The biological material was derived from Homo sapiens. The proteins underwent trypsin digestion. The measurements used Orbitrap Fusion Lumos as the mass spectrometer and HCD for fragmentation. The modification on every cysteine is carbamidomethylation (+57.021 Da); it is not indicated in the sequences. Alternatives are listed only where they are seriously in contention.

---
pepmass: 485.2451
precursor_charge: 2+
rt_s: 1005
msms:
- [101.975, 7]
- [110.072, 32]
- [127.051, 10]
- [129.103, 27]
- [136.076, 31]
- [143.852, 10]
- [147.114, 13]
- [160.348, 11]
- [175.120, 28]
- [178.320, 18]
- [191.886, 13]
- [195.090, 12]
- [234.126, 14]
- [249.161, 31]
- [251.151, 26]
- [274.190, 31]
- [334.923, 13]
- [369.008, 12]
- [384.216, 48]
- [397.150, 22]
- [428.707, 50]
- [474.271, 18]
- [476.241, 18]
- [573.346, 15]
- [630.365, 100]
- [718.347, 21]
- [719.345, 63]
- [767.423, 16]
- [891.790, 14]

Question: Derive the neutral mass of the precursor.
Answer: The neutral mass is 968.476 Da, from (m/z − 1.00728) × 2.

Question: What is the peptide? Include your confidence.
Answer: {"DSHGVAQ(+0.98)VR": "very high"}

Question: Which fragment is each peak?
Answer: 175.120 = y1, 274.190 = y2, 474.271 = y4, 573.346 = y5, 630.365 = y6, 767.423 = y7, 384.216 = y7++, 397.150 = b4, 476.241 = parent-H2O++, 195.090 = HG internal, 110.072 = immonium H

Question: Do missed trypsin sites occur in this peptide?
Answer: Count: 0.

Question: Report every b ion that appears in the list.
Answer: b4.